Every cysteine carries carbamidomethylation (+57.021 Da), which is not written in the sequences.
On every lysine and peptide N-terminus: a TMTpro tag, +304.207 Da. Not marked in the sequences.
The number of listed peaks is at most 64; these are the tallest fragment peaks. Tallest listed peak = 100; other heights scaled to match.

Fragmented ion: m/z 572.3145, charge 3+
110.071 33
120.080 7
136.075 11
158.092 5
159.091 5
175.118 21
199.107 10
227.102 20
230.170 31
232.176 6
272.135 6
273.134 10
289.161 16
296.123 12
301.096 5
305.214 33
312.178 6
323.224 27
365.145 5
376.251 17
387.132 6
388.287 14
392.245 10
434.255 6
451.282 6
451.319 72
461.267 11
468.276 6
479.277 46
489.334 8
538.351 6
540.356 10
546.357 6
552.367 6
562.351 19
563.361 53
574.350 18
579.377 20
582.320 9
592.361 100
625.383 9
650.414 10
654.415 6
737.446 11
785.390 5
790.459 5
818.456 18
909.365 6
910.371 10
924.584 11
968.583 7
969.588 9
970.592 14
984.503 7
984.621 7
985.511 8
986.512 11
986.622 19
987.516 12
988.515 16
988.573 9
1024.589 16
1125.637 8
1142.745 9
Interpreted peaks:
- tag ion, 305.214
- internal PEC, 387.132
- b(1), 392.245
- a(2), 451.282
- y(1), 451.319
- b(2)-H2O, 461.267
- b(2), 479.277
- y(2)-NH3, 562.351
- b(3)-H2O, 574.350
- y(2), 579.377
- b(3), 592.361
- y(3), 650.414
- y(4), 737.446
- a(5), 790.459
- b(5), 818.456
Match: SSLPECSAQK, probability 99%
Mods: only the fixed ones
Calculated mass: 1713.9217 Da
Precursor mass error: +0.0 ppm
Intensity explained: 40%
Bond coverage: 8 of 9
From protein: MKIAA0670 protein (Acin1, Q80TU6)
Protein's organism: Mus musculus
Measured neutral mass: 1713.922 Da
Stretches of unproven order: P4-E5

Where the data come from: Source species: Mus musculus. Conditions of this sample: material: chondrocytes; extract: total protein (unenriched); fraction: 02. Cleaved with trypsin. Instrument = Orbitrap Fusion Lumos.